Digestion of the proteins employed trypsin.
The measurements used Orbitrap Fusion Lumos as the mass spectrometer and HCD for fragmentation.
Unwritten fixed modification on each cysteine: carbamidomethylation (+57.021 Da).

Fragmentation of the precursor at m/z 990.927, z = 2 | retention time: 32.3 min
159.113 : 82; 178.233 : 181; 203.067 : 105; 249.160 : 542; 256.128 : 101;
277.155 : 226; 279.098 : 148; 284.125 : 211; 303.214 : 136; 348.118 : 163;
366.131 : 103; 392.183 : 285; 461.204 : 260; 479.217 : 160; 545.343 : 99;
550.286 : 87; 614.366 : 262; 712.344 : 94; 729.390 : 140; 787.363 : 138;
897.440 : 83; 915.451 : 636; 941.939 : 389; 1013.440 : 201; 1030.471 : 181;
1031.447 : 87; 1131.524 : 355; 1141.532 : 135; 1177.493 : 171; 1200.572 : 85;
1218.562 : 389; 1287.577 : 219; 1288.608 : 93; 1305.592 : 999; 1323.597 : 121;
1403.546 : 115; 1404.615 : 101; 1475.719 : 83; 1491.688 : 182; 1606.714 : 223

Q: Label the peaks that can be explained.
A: 303.214 -> y2 +RK, 545.343 -> y4 +LE, 712.344 -> y5 +S[Phospho], 1013.440 -> y8 +GED, 1403.546 -> y12, 277.155 -> b2 +LY, 392.183 -> b3 +D, 479.217 -> b4 +S, 614.366 -> y5-H3PO4, 729.390 -> y6-H3PO4, 915.451 -> y8-H3PO4, 1030.471 -> y9-H3PO4, 1131.524 -> y10-H3PO4, 1218.562 -> y11-H3PO4, 1305.592 -> y12-H3PO4, 1491.688 -> y14-H3PO4, 1606.714 -> y15-H3PO4, 461.204 -> b4-H2O, 249.160 -> a2, 941.939 -> precursor-H3PO4++, 203.067 -> int DS, 279.098 -> int YD, 348.118 -> int YDS-H2O, 366.131 -> int YDS

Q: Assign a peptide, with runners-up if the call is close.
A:
1. LYDSVSSTDGEDS[Phospho]LERK (confidence 99%)

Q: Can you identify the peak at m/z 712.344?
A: m/z 712.344 is y5: the last 5 residues (SLERK), charge 1+.

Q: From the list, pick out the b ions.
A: b2, b3 and b4.

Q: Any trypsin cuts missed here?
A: 1, on the C-terminal side of R16.